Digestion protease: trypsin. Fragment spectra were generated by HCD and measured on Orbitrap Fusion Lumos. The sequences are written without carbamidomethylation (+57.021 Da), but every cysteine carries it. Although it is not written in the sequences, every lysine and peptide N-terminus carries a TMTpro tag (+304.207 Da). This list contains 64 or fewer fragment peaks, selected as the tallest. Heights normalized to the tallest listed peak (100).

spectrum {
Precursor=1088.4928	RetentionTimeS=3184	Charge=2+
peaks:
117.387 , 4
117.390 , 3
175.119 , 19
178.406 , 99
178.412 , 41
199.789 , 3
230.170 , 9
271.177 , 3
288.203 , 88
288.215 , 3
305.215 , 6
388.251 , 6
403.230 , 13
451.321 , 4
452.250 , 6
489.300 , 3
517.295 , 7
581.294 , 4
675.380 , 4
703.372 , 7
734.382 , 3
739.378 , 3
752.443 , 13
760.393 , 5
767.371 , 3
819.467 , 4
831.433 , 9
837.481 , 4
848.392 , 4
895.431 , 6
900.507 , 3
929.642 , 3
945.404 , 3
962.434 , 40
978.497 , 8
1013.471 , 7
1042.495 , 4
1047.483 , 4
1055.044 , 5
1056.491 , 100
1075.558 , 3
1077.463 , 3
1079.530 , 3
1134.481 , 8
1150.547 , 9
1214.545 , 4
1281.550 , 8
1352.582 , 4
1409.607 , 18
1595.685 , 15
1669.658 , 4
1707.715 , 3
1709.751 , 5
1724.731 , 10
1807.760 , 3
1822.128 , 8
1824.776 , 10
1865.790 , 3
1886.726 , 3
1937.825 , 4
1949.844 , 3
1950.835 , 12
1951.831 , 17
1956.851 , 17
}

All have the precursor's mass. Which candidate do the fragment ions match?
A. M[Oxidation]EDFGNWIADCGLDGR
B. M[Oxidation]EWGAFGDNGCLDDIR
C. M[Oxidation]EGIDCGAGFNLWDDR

B. The number of matched b and y ions is 5 for A, 18 for B and 6 for C.

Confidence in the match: 99%
Matched peaks:
prec-CH4SO++	1056.491
y2	288.203
y8	962.434
y1	175.119
y13	1409.607
y14	1595.685
y3	403.230
b14-CH4SO	1824.776
y15	1724.731
b8-CH4SO	1150.547
b5-CH4SO	831.433
y10	1134.481
b6-CH4SO	978.497
y11	1281.550
b2-CH4SO	517.295
b3-CH4SO	703.372
b5	895.431
cleaved tag	305.215
b1	452.250
b4-CH4SO	760.393
b13-CH4SO	1709.751
y12	1352.582
b2	581.294
b6	1042.495
y7	848.392
b8	1214.545
y15-NH3	1707.715
b3	767.371
y9	1077.463
y8-NH3	945.404
a3	739.378
y2-NH3	271.177